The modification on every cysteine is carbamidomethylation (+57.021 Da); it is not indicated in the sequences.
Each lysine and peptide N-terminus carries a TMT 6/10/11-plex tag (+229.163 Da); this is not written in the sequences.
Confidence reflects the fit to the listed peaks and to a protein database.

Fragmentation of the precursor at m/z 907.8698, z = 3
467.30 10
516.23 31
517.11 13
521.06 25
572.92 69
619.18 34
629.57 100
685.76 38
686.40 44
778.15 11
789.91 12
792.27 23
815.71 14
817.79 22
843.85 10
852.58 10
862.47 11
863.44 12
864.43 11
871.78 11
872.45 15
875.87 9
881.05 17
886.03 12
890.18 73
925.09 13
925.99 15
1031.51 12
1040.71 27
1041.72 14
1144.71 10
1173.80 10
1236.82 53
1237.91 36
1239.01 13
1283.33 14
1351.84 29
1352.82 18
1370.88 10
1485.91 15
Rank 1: GQVSEMAVLLIDPVPQIAALAK
Posterior probability: 90%
Elemental formula: C118[13C]8H215N27[15N]2O34S
Monoisotopic mass: 2720.5916 Da
Share of listed intensity explained: 68%
Organism: Mus musculus
Measured neutral mass: 2720.588 Da
Fragment annotation: b10²⁺ = 629.57, b15²⁺ = 890.18, b9²⁺ = 572.92, y10 = 1236.82, b11²⁺ = 686.40, y10 iso1 = 1237.91, y10²⁺ = 619.18, y11 = 1351.84, y8 = 1040.71, y8²⁺ = 521.06, b13²⁺ = 792.27, b15-H2O²⁺ = 881.05, b12 = 1485.91, y6 = 815.71, y8 iso1 = 1041.72, y13²⁺ = 789.91, b8 = 1031.51, b21²⁺ = 1173.80, b9 = 1144.71, b11 = 1370.88

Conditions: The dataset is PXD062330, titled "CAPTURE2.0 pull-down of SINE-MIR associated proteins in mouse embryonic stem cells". The sample under study is from Mus musculus. Sample conditions: strain: embryonic stem cells; material: cells; extract: CAPTURE2.0 biotin pull-down (biotinylated dCas9 with MIR-targeting sgRNAs). Proteins were subjected to digestion with trypsin. Instrument used: Orbitrap Eclipse. Fragmentation used: CID. MS2 resolution: low (0.5 m/z tolerance).